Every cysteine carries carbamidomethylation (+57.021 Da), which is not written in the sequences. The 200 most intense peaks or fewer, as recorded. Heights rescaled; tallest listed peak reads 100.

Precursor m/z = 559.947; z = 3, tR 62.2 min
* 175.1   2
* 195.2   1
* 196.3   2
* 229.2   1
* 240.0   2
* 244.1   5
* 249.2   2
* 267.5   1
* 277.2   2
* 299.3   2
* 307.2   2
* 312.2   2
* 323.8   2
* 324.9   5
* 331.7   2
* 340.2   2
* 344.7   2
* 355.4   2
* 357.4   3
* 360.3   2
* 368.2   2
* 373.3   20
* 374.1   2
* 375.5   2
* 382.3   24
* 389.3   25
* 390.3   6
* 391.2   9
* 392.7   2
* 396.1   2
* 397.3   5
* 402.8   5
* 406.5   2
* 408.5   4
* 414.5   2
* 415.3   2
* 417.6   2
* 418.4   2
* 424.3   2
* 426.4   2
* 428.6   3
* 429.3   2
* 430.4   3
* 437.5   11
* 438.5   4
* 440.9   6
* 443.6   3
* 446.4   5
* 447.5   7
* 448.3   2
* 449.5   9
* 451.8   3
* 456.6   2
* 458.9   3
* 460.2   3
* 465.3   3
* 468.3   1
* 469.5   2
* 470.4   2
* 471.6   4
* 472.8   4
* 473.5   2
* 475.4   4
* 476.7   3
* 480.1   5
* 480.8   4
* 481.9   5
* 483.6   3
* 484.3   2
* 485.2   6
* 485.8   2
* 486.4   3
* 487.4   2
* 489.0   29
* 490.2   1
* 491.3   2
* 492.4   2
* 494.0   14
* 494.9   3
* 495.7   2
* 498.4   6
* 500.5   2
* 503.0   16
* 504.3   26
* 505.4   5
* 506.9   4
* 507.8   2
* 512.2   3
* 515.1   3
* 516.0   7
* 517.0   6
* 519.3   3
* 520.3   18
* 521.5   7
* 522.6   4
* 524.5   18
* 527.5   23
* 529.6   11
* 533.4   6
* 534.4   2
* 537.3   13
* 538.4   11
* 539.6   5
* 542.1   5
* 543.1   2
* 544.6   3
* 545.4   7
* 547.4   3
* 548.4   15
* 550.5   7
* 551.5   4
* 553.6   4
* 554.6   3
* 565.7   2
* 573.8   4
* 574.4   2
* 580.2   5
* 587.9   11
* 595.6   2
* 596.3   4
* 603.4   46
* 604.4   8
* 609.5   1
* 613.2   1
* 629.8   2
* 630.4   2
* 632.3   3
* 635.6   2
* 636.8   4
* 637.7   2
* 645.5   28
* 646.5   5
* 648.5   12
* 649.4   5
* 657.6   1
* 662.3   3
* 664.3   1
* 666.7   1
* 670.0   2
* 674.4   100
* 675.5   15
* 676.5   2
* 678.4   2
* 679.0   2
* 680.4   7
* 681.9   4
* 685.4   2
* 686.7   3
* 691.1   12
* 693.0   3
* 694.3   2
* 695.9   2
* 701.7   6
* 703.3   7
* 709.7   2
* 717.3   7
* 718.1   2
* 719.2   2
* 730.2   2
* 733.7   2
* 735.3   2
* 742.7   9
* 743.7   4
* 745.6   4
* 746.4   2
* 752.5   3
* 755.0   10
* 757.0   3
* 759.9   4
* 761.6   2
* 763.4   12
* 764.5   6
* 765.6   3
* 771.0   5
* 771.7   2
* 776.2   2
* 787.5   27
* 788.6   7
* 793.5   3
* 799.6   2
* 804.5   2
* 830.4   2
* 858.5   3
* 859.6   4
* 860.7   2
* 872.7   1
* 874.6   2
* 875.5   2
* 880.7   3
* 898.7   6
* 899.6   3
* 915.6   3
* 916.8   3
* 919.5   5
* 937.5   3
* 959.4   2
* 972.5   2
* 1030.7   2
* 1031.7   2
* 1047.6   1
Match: M(ox)FNE(-h2o)KDQLAVDTLR
Assignment confidence: 65%
Close rivals: M(ox)FNEKD(-h2o)QLAVDTLR, probability 5%
Same sequence; the site is what is uncertain.
Peak labels for the first candidate:
y(3)	389.3
y(4)	504.3
y(5)	603.4
y(6)	674.4
y(7)	787.5
y(8)	915.6
y(9)	1030.7
b(4)	520.3
b(5)	648.5
b(6)	763.4
b(6)(2+)	382.3
b(8)(2+)	503.0
b(10)(2+)	587.9
b(11)(2+)	645.5
y(8)-H2O(2+)	449.5
b(3)-H2O	391.2
y(3)+i	390.3
y(4)+i	505.4
b(4)+i	521.5
y(5)+i	604.4
b(5)+i	649.4
y(6)+i	675.5
b(6)+i	764.5
y(7)+i	788.6
y(9)+i	1031.7

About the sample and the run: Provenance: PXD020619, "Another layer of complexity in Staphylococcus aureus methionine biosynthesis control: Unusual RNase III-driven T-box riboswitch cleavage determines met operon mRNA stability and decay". Species sampled: Staphylococcus aureus subsp. aureus str. Newman. Experimental condition: strain: Newman; material: cells; medium: chemically defined medium without methionine; treatment: methionine addition after methionine deprivation; dose: 10 mM methionine; time: 60 min after methionine addition; method: Orbitrap Elite, label-free. The enzyme used for digestion was trypsin. These are CID spectra. Low-resolution MS/MS; allow 0.5 m/z on fragment masses.